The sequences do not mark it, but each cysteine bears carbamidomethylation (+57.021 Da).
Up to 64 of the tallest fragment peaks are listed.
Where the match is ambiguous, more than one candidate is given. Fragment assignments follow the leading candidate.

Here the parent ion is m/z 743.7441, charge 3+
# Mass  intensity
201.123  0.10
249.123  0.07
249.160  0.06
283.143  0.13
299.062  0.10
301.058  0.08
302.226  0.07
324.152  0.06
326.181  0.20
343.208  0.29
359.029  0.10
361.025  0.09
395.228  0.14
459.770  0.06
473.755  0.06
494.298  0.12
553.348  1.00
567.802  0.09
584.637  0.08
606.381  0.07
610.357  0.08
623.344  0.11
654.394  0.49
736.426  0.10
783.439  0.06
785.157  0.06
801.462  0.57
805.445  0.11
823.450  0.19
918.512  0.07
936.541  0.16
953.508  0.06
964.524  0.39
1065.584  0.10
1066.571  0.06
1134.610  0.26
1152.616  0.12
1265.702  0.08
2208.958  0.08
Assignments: no ion series assigned
Peptide: no reliable match

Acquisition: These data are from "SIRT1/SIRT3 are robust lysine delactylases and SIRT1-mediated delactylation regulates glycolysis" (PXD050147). Sample organism: Homo sapiens. Peptides were generated by digestion with trypsin. The instrument in this experiment was Q Exactive HF; ions were fragmented by HCD.